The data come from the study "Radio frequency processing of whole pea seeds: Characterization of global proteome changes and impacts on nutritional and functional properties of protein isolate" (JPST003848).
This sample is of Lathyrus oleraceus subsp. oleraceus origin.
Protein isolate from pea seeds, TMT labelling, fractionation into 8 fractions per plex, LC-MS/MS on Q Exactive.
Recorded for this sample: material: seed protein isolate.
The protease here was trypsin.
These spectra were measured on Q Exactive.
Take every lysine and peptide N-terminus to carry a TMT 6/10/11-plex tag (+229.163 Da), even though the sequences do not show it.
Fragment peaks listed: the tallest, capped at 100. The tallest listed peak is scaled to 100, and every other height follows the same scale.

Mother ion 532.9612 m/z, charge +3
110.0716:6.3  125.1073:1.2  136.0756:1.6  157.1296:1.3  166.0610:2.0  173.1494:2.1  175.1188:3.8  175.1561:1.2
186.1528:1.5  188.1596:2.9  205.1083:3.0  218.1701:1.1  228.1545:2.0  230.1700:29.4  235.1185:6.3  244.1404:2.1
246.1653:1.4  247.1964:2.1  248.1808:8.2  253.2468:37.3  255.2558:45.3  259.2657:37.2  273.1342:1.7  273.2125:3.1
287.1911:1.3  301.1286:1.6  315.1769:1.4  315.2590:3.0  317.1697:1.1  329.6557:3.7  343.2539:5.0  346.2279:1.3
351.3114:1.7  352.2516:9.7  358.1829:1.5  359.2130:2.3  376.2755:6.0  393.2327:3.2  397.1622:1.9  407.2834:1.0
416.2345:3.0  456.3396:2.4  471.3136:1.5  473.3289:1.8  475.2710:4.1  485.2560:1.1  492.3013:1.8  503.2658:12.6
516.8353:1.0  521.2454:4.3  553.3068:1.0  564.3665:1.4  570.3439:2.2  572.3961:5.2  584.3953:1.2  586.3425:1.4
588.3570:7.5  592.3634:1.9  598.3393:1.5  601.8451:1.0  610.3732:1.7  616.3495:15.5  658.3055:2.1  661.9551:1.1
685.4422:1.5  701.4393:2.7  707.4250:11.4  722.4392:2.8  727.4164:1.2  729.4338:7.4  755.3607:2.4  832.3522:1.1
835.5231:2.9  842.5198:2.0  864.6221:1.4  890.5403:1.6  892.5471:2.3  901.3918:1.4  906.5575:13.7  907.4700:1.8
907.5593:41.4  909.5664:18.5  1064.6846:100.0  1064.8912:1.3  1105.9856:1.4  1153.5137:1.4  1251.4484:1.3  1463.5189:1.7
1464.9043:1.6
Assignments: tag ion 230.1700; b4 616.3495; b3 503.2658; a4 588.3570; b5 729.4338; imm(H) 110.0716; y4 521.2454; a3 475.2710; y1 175.1188; y5++ 329.6557; b2 416.2345; a5 701.4393; y6 755.3607; b1 359.2130; y5 658.3055; y2 244.1404; b6 842.5198; imm(Y) 136.0756; y3 358.1829; b4-H2O 598.3393; b3-H2O 485.2560
Assignment: EGSLLLPHYNS[Dehydrated]R
Probability: 0.20
Alternative assignments: EGSILLPHYNS[Dehydrated]R, probability 0.20